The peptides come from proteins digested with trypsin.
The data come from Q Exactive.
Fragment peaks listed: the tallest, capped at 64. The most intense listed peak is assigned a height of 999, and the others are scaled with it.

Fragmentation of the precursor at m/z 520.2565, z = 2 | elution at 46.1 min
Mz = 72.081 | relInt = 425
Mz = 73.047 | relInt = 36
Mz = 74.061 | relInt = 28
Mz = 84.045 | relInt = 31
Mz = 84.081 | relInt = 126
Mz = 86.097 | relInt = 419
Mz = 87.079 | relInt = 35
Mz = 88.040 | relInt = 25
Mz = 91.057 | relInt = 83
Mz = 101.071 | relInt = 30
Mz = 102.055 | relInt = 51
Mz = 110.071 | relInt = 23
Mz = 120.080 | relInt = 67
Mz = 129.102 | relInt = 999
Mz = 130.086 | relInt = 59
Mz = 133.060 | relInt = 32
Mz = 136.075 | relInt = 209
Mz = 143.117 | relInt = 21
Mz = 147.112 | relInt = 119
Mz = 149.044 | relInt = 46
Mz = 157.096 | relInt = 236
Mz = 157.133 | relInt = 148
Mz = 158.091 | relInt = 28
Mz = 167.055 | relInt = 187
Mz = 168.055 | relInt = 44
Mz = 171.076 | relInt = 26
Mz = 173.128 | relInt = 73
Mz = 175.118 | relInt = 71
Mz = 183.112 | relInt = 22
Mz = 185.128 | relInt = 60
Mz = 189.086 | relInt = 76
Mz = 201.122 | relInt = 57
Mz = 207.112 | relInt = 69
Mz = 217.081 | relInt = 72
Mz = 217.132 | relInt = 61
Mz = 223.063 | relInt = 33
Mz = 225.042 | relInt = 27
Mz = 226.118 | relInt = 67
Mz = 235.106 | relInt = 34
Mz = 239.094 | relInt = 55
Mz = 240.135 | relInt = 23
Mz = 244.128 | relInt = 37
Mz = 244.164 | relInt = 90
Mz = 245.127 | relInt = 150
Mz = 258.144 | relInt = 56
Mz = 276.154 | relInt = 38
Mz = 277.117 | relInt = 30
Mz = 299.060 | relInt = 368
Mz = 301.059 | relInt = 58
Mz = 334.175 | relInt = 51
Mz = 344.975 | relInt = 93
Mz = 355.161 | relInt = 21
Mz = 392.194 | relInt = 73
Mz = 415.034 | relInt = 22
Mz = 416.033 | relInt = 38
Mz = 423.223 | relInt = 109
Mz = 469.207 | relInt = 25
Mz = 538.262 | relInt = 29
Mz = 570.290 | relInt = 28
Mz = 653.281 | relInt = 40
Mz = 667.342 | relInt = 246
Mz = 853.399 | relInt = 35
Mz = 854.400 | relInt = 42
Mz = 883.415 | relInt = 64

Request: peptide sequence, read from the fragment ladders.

The precursor ion at m/z 520.2565 carries charge 2+, so its neutral mass is 1038.498 Da.

y series, C-terminal residue first, counted from water plus a proton (19.018):
y1 147.112: +128.094 = K
y2 276.154: +129.042 = E
y3 423.223: +147.069 = F
y4 570.290: +147.067 = F
y5 667.342: +97.052 = P
y7 883.415: +216.073 = a gap consistent with D + T, or E + S
MH+ exceeds the last y ion by 156.09, corresponding to a gap consistent with R, or G + V

b ions read from the N-terminal end; the starting point is a proton (1.007):
b(n) 157.096: +156.089 = a gap consistent with R, or G + V
b(n) 244.128: +87.032 = S

From b 244.128, y 667.342 and the neutral mass: 129.04 = E

Together the steps give (156.089 Da)SEPFFEK, with each open stretch written as its mass.

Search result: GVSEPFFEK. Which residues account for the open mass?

156.089 Da is GV, whose residues add up to 156.090.
The peptide's calculated mass is 1038.502 Da.

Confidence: almost certain, 99%
What each peak is: 147.112 y(1); 276.154 y(2); 423.223 y(3); 570.290 y(4); 667.342 y(5); 334.175 y(5)^2+; 883.415 y(7); 157.096 b(2); 244.128 b(3); 130.086 y(1)-NH3; 258.144 y(2)-H2O; 226.118 b(3)-H2O; 355.161 b(4)-H2O; 129.102 a(2); 189.086 internal SE-CO; 217.081 internal SE; 217.132 internal PF-CO; 245.127 internal PF; 277.117 internal FE; 392.194 internal PFF; 72.081 imm. V; 84.045 imm. E-H2O; 84.081 imm. K-NH3; 102.055 imm. E; 120.080 imm. F